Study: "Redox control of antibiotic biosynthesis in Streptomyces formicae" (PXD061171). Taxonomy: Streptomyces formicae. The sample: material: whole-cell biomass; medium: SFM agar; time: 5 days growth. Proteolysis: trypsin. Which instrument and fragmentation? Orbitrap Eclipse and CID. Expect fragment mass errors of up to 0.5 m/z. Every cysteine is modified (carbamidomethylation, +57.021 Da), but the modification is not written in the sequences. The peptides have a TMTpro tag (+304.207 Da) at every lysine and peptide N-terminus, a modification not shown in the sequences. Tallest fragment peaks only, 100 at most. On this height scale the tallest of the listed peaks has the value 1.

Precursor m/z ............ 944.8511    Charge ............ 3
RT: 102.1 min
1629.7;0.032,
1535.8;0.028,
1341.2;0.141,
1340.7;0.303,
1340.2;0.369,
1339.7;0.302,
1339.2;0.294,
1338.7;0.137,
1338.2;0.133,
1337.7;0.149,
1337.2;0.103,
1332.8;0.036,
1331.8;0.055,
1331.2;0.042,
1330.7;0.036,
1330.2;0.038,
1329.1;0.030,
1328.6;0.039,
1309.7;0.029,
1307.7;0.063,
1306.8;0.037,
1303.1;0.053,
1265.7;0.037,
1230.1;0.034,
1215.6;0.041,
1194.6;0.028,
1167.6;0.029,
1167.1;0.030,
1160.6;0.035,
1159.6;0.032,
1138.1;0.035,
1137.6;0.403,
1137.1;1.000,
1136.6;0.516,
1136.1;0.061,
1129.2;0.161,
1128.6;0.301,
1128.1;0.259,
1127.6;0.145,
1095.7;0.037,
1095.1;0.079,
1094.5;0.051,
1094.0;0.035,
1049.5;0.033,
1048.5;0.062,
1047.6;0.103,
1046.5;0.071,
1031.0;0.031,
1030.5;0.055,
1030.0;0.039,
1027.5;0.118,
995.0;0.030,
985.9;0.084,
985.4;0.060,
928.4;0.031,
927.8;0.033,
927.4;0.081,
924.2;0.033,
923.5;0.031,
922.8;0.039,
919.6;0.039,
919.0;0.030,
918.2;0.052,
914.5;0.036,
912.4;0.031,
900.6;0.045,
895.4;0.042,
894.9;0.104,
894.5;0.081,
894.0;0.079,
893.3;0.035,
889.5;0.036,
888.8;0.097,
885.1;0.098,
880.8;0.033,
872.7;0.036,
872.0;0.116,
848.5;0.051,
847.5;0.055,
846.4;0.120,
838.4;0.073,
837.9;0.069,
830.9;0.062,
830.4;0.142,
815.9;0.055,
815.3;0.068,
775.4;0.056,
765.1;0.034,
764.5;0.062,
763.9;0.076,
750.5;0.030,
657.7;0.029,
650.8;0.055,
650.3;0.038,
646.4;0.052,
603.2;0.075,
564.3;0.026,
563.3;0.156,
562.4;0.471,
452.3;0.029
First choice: AADQRPLNEVQFLTVAEVAAVMR - highly likely
Molecular formula: C118[13C]7H207N33[15N]2O37S | Precursor error: +0.9 ppm | Backbone bonds with an ion: 7 of 22 | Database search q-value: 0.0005 | Species: Streptomyces formicae | Neutral mass: 2831.531 Da | Residues the ladder does not order: A1-D3, Q4-L7, N8-Q11, T14-A16, V18-R23
Assignments: 1136.6 = y20^2, 562.4 = b3, 563.3 = b3 13C, 1127.6 = y20-NH3^2 or y20-H2O^2, 846.4 = y8 or b5, 885.1 = b13-H2O^2, 888.8 = y16^2, 894.5 = b13^2, 927.4 = y9-H2O, 763.9 = b11^2, 1046.5 = y10, 775.4 = y7, 646.4 = y6, 1306.8 = y12, 1159.6 = y11